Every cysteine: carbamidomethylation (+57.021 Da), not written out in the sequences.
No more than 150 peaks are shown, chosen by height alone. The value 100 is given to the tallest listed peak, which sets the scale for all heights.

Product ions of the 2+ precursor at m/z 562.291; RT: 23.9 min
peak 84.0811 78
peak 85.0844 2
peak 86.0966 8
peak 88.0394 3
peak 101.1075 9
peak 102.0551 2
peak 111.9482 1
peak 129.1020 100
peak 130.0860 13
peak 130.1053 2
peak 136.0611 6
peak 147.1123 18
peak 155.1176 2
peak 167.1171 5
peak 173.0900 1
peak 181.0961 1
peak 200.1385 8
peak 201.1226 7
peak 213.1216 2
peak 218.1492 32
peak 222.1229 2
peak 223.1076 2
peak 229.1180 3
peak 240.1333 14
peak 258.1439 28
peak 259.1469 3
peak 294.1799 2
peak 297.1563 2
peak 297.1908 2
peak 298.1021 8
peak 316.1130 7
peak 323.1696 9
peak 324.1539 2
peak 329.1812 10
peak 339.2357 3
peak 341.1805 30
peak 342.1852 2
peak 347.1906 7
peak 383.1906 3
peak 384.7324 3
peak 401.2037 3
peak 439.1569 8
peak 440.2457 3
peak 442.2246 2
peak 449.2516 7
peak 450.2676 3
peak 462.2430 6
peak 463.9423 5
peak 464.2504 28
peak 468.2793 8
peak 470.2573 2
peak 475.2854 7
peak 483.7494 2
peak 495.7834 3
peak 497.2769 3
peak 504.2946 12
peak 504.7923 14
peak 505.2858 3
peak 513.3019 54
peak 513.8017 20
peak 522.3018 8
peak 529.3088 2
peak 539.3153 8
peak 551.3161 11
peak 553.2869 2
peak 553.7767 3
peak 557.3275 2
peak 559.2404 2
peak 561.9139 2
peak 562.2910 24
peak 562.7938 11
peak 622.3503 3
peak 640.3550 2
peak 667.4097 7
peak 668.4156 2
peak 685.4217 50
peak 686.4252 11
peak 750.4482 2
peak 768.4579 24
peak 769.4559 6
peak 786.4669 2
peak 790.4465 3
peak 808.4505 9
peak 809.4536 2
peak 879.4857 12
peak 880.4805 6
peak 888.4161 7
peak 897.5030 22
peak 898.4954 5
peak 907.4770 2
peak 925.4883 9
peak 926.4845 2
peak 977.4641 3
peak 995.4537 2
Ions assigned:
m/z 129.1020: y1-H2O
m/z 84.0811: Imm-K-NH3
m/z 513.3019: precursor-H3PO4++
m/z 685.4217: y6
m/z 218.1492: y2
m/z 341.1805: b3-H3PO4
m/z 258.1439: b2
m/z 562.2910: precursor++
m/z 768.4579: y7-H3PO4
m/z 897.5030: y8-H3PO4
m/z 513.8017: precursor-H3PO4++ iso1
m/z 147.1123: y1
m/z 240.1333: b2-H2O
m/z 130.0860: y1-NH3
m/z 879.4857: b8-H3PO4
m/z 686.4252: y6 iso1
m/z 562.7938: precursor++ iso1
m/z 551.3161: b5-H3PO4
m/z 329.1812: y3-H2O
m/z 101.1075: a1
m/z 808.4505: b7-H3PO4
m/z 86.0966: Imm-L/I
m/z 439.1569: b3
m/z 539.3153: int(PLKEA)
m/z 200.1385: y2-H2O
m/z 468.2793: int(PLKE)
m/z 667.4097: y6-H2O
m/z 475.2854: y4
m/z 201.1226: y2-NH3
m/z 888.4161: b7-H2O
m/z 449.2516: y8-H3PO4++
m/z 347.1906: y3
m/z 769.4559: y7-H3PO4 iso1
m/z 339.2357: int(PLK)
m/z 977.4641: b8
m/z 553.7767: precursor-NH3++
m/z 440.2457: b8-H3PO4++
m/z 384.7324: y7-H3PO4++
m/z 259.1469: b2 iso1
m/z 809.4536: b7-H3PO4 iso1
m/z 102.0551: Imm-E
m/z 342.1852: b3-H3PO4 iso1
m/z 130.1053: y1-H2O iso1
m/z 668.4156: y6-H2O iso1
m/z 553.2869: precursor-H2O++
m/z 85.0844: Imm-K-NH3 iso1
Top hit: KET(ph)PLKEAK
How sure: 99%
Calculated mass: 1122.5686 Da; Intensity explained: 78%; Bonds covered: 6 of 8; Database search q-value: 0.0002; Order not fixed by the main ion series: K1-E2, P4-L5

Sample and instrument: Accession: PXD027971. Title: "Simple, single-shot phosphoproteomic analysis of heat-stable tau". The study covers Macaca mulatta and Rattus norvegicus. The sample: material: dorsolateral prefrontal cortex; time: 7 years of age; age group: young; extract: heat-stable fraction, TiO2 phosphopeptide enrichment. Protein digestion was performed with trypsin. Acquired on Q Exactive.